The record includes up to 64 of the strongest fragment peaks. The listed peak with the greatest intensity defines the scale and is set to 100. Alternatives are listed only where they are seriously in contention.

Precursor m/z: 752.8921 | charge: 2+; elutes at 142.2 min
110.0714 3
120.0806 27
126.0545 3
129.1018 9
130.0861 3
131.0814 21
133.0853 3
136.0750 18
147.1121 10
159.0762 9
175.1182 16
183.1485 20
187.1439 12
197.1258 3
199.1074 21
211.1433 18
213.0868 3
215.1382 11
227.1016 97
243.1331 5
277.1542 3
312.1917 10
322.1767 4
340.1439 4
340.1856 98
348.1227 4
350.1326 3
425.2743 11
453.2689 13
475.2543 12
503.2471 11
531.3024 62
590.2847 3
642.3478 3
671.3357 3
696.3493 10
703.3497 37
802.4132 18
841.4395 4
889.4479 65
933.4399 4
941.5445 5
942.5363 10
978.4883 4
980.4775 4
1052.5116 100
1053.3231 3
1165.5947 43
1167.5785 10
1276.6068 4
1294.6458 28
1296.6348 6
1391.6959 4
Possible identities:
* IPEIYSVGDWGIR (0.99)
Modifications: none | Molecular formula: C70H105N17O20 | Explained intensity: 80% | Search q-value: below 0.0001 | Source protein: Protein-lysine N-methyltransferase EFM1 (EFM1, P38732)
Ion assignments: 1052.5116 y9, 340.1856 b3, 227.1016 internal PE, 889.4479 y8, 531.3024 y4, 1165.5947 y10, 703.3497 y6, 1294.6458 y11, 199.1074 internal PE-CO, 183.1485 a2, 136.0750 imm Y, 802.4132 y7, 211.1433 b2, 175.1182 y1, 453.2689 b4, 503.2471 internal PEIY, 425.2743 a4, 215.1382 internal EI-CO, 312.1917 a3, 696.3493 y12^2, 243.1331 internal EI, 1391.6959 y12, 841.4395 b8-H2O, 322.1767 b3-H2O, 277.1542 internal IY

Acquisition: The sample is from Saccharomyces cerevisiae. The sample: material: whole cell lysate, affinity pulldown eluate; medium: YPD; time: mid-exponential phase. The peptides come from proteins digested with trypsin. Mass spectrometer: Q Exactive.